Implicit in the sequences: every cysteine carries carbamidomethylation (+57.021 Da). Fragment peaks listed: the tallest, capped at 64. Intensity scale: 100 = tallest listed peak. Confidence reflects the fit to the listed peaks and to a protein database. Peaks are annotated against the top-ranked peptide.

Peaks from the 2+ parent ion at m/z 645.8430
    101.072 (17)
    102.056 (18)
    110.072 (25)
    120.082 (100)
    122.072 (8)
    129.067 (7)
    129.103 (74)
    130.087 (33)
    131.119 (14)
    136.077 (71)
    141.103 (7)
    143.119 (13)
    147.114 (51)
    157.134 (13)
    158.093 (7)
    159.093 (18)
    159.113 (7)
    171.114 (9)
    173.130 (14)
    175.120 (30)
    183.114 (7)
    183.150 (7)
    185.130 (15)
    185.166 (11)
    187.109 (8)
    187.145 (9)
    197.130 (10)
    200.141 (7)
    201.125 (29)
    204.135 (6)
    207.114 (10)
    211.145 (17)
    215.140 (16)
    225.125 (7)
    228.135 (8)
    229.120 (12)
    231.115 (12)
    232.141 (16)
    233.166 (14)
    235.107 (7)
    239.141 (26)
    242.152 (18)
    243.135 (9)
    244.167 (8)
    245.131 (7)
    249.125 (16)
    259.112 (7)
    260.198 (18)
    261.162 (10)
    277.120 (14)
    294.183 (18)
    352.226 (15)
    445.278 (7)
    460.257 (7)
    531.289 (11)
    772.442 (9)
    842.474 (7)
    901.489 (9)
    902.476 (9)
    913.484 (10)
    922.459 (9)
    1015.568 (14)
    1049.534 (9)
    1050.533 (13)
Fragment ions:
175.120 → y1
232.141 → y2
460.257 → y4
531.289 → y5
772.442 → y7
901.489 → y8
277.120 → b2
158.093 → y1-17
259.112 → b2-18
102.056 → a1
249.125 → a2
101.072 → imm(Q)
120.082 → imm(F)
Candidate peptides:
#1 EFLEQIALDGR, 99%
Chemical formula: C57H91N15O19 | Precursor error: +7.6 ppm | Share of listed intensity explained: 25% | Protein: Uncharacterized protein (CAALFM_C503300CA, A0A1D8PNM5) | Position in protein: 227-237 | Species: Candida albicans

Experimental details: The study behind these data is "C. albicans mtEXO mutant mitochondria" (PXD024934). The sample was taken from Candida albicans. Sample details: material: isolated mitochondria; extract: FASP trypsin digest. The peptides result from digestion with trypsin. Setup: LTQ Orbitrap Elite, HCD.